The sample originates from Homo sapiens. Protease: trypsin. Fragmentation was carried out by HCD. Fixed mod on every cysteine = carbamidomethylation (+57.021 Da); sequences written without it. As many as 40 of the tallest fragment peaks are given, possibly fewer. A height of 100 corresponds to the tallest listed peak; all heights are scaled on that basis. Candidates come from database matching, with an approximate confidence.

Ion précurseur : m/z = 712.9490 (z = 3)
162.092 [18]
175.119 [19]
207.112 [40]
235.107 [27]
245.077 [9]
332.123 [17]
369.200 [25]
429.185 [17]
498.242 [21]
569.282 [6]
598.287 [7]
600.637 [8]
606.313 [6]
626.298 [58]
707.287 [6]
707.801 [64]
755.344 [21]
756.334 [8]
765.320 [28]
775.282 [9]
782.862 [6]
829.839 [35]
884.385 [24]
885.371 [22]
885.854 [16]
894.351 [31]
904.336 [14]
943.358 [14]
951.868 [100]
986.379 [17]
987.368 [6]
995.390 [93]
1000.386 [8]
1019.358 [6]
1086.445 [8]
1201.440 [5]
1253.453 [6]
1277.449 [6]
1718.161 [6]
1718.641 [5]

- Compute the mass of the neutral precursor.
  With 1.00728 as the proton mass, (m/z − 1.00728) × 3 = 2135.825 Da.

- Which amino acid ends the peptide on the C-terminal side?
  Arginine [R].

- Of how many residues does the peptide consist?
  A total of 19 residues.

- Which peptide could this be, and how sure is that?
  FSDEEDGRDSDEEGAEGHR (99%)

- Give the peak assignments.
  175.119 y1 | 369.200 y3 | 498.242 y4 | 569.282 y5 | 626.298 y6 | 755.344 y7 | 884.385 y8 | 1086.445 y10 | 707.801 y13²⁺ | 765.320 y14²⁺ | 829.839 y15²⁺ | 894.351 y16²⁺ | 951.868 y17²⁺ | 995.390 y18²⁺ | 235.107 b2 | 1253.453 b11 | 885.854 y16-NH3²⁺ | 943.358 y17-NH3²⁺ | 986.379 y18-H2O²⁺ | 332.123 b3-H2O | 904.336 b17-H2O²⁺ | 207.112 a2 | 245.077 int. DE

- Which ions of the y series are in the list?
  y1, y3, y4, y5, y6, y7, y8, y10, y13, y14, y15, y16, y17 and y18.

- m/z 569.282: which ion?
  m/z 569.282 is assigned as y5, that is, the last 5 residues (AEGHR), charge 1+.